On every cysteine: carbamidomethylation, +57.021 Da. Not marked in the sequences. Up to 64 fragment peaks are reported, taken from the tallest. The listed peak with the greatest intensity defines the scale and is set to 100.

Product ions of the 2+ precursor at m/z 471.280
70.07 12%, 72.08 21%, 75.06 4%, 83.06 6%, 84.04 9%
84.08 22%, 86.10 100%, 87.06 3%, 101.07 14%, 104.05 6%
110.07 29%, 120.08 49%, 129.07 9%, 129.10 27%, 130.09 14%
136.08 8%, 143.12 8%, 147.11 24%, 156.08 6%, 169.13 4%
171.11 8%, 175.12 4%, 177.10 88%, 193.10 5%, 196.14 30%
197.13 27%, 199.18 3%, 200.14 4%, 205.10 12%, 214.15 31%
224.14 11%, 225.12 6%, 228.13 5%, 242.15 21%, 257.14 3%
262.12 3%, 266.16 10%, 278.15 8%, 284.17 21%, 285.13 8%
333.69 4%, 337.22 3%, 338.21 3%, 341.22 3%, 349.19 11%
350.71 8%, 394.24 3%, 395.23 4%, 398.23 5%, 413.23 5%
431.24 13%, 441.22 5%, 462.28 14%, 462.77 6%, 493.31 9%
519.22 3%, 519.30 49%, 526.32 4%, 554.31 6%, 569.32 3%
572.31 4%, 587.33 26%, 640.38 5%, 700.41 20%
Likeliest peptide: QILGVFHK (90%)
Mods: none
Formula: C45H72N12O10
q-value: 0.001
Species: Anaerostipes caccae
Precursor neutral mass: 940.545 Da
Order taken from the database: Q1-I2, G4-V5
Ions assigned:
70.07 12% [unknown], 72.08 21% [imm. V], 75.06 4% [unknown], 83.06 6% [unknown], 84.04 9% [imm. Q-NH3]
84.08 22% [imm. K-NH3], 86.10 100% [imm. L/I], 87.06 3% [unknown], 101.07 14% [a1], 104.05 6% [unknown]
110.07 29% [imm. H], 120.08 49% [imm. F], 129.07 9% [unknown], 129.10 27% [y1-H2O], 130.09 14% [y1-NH3]
136.08 8% [unknown], 143.12 8% [int(LG-CO)], 147.11 24% [y1], 156.08 6% [unknown], 169.13 4% [unknown]
171.11 8% [int(LG)], 175.12 4% [unknown], 177.10 88% [unknown], 193.10 5% [unknown], 196.14 30% [unknown]
197.13 27% [unknown], 199.18 3% [unknown], 200.14 4% [unknown], 205.10 12% [unknown], 214.15 31% [a2]
224.14 11% [b2-H2O], 225.12 6% [b2-NH3], 228.13 5% [unknown], 242.15 21% [b2], 257.14 3% [int(FH-CO)]
262.12 3% [unknown], 266.16 10% [y2-H2O], 278.15 8% [unknown], 284.17 21% [y2], 285.13 8% [int(FH)]
333.69 4% [unknown], 337.22 3% [b3-H2O], 338.21 3% [b3-NH3], 341.22 3% [unknown], 349.19 11% [unknown]
350.71 8% [y6^2+], 394.24 3% [b4-H2O], 395.23 4% [b4-NH3], 398.23 5% [b7^2+], 413.23 5% [unknown]
431.24 13% [y3], 441.22 5% [int(GVFH)], 462.28 14% [parent-H2O^2+], 462.77 6% [parent-NH3^2+], 493.31 9% [b5-H2O]
519.22 3% [unknown], 519.30 49% [unknown], 526.32 4% [unknown], 554.31 6% [unknown], 569.32 3% [unknown]
572.31 4% [unknown], 587.33 26% [y5], 640.38 5% [b6-H2O], 700.41 20% [y6]

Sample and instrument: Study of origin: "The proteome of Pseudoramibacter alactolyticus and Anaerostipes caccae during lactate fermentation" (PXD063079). The study covers Anaerostipes caccae and Pseudoramibacter alactolyticus. Sample details: material: cells; time: mid-exponential phase. Protein digestion was performed with trypsin. Recorded with HCD fragmentation (instrument: Q Exactive).